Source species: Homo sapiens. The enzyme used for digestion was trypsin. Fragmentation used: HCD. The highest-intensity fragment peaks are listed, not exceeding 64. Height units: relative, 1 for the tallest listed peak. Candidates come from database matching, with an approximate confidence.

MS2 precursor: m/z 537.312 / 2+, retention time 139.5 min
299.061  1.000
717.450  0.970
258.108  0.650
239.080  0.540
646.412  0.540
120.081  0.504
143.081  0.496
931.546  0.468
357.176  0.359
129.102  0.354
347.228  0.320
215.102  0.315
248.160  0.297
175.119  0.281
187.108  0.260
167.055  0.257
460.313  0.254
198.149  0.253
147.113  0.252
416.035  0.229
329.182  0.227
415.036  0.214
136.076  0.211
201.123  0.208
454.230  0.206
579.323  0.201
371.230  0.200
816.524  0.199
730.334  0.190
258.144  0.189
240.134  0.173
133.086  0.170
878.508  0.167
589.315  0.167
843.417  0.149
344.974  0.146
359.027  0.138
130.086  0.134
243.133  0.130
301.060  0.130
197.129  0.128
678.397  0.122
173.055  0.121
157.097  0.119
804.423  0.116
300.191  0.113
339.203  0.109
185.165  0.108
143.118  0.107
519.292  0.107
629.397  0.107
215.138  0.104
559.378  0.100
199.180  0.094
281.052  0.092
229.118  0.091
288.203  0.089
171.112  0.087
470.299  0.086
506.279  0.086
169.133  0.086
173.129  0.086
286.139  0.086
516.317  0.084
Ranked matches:
- [+43.0058]-VDVASVIVTK, 99%
Modified residues: carbamylation on the N-terminus
Chemical formula: C47H84N12O16
Backbone bonds with an ion: 9 of 9
Observed mass: 1072.609 Da
Interpreted peaks: 129.102 y1-H2O | 130.086 y1-NH3 | 143.081 b1 | 147.113 y1 | 240.134 internal VAS-H2O | 248.160 y2 | 258.108 b2 | 258.144 internal VAS | 286.139 internal DVA | 300.191 internal SVI | 329.182 a3 | 347.228 y3 | 357.176 b3 | 371.230 internal ASVI | 460.313 y4 | 559.378 y5 | 646.412 y6 | 717.450 y7 | 816.524 y8 | 931.546 y9